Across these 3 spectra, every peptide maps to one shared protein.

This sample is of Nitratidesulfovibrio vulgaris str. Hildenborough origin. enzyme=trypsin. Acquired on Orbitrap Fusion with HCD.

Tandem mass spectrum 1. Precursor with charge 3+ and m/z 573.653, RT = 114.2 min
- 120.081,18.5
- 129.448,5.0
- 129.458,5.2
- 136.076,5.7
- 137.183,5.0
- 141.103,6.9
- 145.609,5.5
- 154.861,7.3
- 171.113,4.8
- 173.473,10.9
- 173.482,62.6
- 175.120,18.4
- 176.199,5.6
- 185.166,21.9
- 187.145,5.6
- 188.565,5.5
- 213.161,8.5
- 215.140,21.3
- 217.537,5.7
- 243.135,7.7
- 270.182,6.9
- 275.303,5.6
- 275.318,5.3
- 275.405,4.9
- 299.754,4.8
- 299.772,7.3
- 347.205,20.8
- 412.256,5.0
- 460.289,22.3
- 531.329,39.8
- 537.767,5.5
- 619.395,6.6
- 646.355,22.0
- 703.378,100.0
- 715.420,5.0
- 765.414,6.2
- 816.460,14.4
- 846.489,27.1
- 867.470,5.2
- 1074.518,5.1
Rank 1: VLGIQGFSTLGDALTAR [near certain]
Annotation: 703.378 y7, 531.329 y5, 460.289 y4, 646.355 y6, 185.166 a2, 215.140 TL internal, 347.205 y3, 120.081 Imm-F, 175.120 y1, 816.460 y8, 213.161 b2, 270.182 b3, 187.145 TL-CO internal, 715.420 b7, 412.256 LGIQ internal, 171.113 LG internal

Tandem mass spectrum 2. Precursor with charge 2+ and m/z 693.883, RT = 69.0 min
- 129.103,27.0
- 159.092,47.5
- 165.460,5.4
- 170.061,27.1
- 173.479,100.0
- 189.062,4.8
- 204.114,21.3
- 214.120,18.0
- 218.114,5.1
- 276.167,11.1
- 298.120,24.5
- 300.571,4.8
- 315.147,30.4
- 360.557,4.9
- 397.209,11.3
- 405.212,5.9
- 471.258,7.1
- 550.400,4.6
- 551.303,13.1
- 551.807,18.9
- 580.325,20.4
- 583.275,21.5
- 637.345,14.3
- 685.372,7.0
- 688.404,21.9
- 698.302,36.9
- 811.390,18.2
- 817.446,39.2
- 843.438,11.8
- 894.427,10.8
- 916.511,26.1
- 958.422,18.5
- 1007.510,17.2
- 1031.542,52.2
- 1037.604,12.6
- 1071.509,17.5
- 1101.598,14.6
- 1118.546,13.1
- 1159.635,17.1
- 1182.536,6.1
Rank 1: INKDVEALVETR [near certain]
Annotation: 1031.542 y9, 817.446 y7, 916.511 y8, 688.404 y6, 580.325 y10++, 1159.635 y10, 637.345 y11++, 276.167 y2, 471.258 b4, 685.372 precursor-NH3++, 405.212 y3

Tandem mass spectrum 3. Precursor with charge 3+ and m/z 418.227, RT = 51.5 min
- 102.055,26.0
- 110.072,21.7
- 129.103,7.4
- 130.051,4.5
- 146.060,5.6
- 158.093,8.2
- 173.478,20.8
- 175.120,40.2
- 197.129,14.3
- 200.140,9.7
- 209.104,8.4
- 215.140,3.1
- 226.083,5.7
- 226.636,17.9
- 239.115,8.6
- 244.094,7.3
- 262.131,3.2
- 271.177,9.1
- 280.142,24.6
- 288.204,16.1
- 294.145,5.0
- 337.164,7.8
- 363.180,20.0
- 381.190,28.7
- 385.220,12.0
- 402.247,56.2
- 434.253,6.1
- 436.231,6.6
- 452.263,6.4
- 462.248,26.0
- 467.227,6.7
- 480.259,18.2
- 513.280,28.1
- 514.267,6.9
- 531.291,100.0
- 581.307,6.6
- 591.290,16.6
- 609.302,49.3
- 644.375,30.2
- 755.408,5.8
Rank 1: AAHTVEIENLR [near certain]
Annotation: 531.291 y4, 402.247 y3, 609.302 b6, 175.120 y1, 644.375 y5, 381.190 b4, 513.280 y4-H2O, 102.055 Imm-E, 462.248 b5-H2O, 280.142 b3, 110.072 Imm-H, 363.180 b4-H2O, 480.259 b5, 591.290 b6-H2O, 288.204 y2, 385.220 y3-NH3, 271.177 y2-NH3, 239.115 HT internal, 209.104 AH internal, 158.093 y1-NH3, 244.094 EN internal, 514.267 y4-NH3, 467.227 HTVE internal, 581.307 a6, 452.263 a5, 755.408 y6-H2O, 226.083 EN-H2O internal, 262.131 b3-H2O

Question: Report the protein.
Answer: Pyridine nucleotide-disulfide oxidoreductase (DVU_3212, Q726E1).

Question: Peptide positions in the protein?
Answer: INKDVEALVETR (76-87), AAHTVEIENLR (94-104), VLGIQGFSTLGDALTAR (398-414).

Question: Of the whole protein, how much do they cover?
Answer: 40 of 569 residues covered (7%).